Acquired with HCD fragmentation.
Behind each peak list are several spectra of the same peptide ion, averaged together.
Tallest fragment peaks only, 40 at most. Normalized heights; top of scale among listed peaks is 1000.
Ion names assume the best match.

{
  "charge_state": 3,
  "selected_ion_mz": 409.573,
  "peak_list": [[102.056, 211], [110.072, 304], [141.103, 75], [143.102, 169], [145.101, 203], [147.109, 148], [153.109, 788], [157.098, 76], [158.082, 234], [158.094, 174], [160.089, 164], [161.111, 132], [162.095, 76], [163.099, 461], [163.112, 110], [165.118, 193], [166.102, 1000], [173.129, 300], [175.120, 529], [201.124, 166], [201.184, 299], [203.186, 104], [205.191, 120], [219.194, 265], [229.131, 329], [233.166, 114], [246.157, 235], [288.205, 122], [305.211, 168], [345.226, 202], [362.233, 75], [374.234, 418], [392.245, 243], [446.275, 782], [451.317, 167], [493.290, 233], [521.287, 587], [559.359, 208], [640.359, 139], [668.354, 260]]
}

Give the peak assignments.
175.12 = y(1) +R; 246.16 = y(2) +A; 345.23 = y(3) +V; 446.28 = y(4) +T; 559.36 = y(5) +I; 392.25 = b(1) +(+304.21)-S; 521.29 = b(2) +E; 668.35 = b(3) +F; 158.09 = y(1)-NH3; 229.13 = y(2)-NH3; 493.29 = a(2); 640.36 = a(3); 102.06 = imm(E); 305.21 = cleaved tag

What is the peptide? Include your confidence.
(+304.21)-SEFITVAR
Estimated probability: 99%
Lower-ranked matches: -